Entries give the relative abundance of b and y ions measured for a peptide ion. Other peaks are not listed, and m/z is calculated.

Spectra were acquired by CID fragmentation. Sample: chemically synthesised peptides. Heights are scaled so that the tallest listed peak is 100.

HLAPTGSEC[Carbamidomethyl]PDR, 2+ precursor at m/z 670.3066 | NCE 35
251.150	36	b2
322.187	14	b3
387.199	2	y3
509.717	9	y9²⁺
545.235	10	y10²⁺
547.229	6	y4
577.309	3	b6
601.777	2	y11²⁺
763.304	2	y6
793.384	4	b8
820.325	3	y7
921.373	3	y8
953.415	3	b9
1018.426	100	y9
1089.463	93	y10
1165.494	6	b11
1202.547	8	y11

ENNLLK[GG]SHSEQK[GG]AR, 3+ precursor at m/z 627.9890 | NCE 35
244.093	2	b2
246.156	2	y2
358.136	2	b3
416.717	1	y6²⁺
471.220	4	b4
485.247	7	y7²⁺
488.294	4	y3
528.763	63	y8²⁺
569.286	2	b9²⁺
584.304	33	b5
616.353	100	y4
649.832	59	y9²⁺
697.837	5	b11²⁺
706.374	78	y10²⁺
745.395	2	y5
762.916	24	y11²⁺
818.906	2	b12²⁺
819.937	21	y12²⁺
826.442	3	b6
832.427	7	y6
876.959	1	y13²⁺
1056.518	1	y8

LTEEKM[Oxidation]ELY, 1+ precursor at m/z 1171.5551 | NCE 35
473.224	7	b4
571.243	1	y4
601.319	11	b5
699.338	6	y5
748.355	9	b6
828.381	8	y6
877.397	25	b7
957.423	5	y7
990.481	100	b8

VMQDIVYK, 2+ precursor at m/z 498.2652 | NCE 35
231.116	16	b2
310.176	7	y2
359.175	4	b3
383.211	6	y6²⁺
409.245	4	y3
448.731	13	y7²⁺
474.202	2	b4
522.329	2	y4
587.286	2	b5
637.356	15	y5
686.354	4	b6
765.414	100	y6
849.417	3	b7
896.455	8	y7

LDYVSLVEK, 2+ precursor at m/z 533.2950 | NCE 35
229.118	35	b2
276.155	3	y2
375.224	5	y3
392.182	22	b3
419.239	14	y7²⁺
488.308	9	y4
491.250	20	b4
575.340	71	y5
578.282	4	b5
674.408	36	y6
691.366	3	b6
790.435	2	b7
837.472	100	y7
919.477	4	b8
952.499	11	y8

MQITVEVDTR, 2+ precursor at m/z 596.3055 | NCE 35
175.119	5	y1
260.106	52	b2
276.167	21	y2
310.156	1	y5²⁺
359.690	1	y6²⁺
373.190	30	b3
391.194	10	y3
410.214	1	y7²⁺
466.756	3	y8²⁺
474.238	14	b4
490.262	13	y4
530.785	26	y9²⁺
573.307	23	b5
619.305	56	y5
702.349	5	b6
718.373	29	y6
801.417	6	b7
819.421	86	y7
916.444	16	b8
932.505	100	y8
1017.492	6	b9
1060.563	3	y9

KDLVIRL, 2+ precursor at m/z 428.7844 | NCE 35
228.644	1	b4²⁺
244.129	7	b2
288.203	5	y2
357.213	5	b3
363.237	7	b6²⁺
401.287	22	y3
456.282	3	b4
500.355	24	y4
569.366	2	b5
613.440	49	y5
728.466	100	y6

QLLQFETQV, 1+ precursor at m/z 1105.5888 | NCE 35
347.193	2	y3
355.234	7	b3
476.235	2	y4
483.293	10	b4
623.304	13	y5
630.361	13	b5
751.362	18	y6
759.404	32	b6
860.451	44	b7
864.446	17	y7
988.510	100	b8

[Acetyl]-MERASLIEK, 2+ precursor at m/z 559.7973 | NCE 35
276.155	16	y2
389.239	8	y3
408.751	15	y7²⁺
459.202	9	b3
473.272	3	y8²⁺
502.324	4	y4
530.239	4	b4
589.356	5	y5
617.271	8	b5
660.393	7	y6
730.355	51	b6
816.494	5	y7
843.439	100	b7
945.536	3	y8
972.482	79	b8

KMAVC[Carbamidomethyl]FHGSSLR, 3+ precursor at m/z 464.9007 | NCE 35
175.119	3	y1
215.628	4	b4²⁺
260.143	2	b2
328.677	6	y6²⁺
331.180	2	b3
369.177	3	b6²⁺
375.235	1	y3
402.212	2	y7²⁺
430.248	3	b4
437.707	6	b7²⁺
482.227	12	y8²⁺
519.289	24	y5
531.761	10	y9²⁺
567.280	43	y10²⁺
590.279	1	b5
609.792	1	b11²⁺
632.800	100	y11²⁺
656.347	6	y6
737.347	2	b6
803.416	4	y7
963.447	3	y8

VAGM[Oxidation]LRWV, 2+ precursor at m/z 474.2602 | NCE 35
171.113	23	b2
228.134	6	b3
287.179	10	y4²⁺
304.166	17	y2
360.697	5	y5²⁺
375.170	15	b4
389.207	34	y6²⁺
415.721	53	b7²⁺
424.726	24	y7²⁺
460.267	29	y3
488.254	5	b5
573.351	30	y4
644.355	28	b6
720.386	7	y5
777.408	100	y6
830.434	11	b7
848.445	21	y7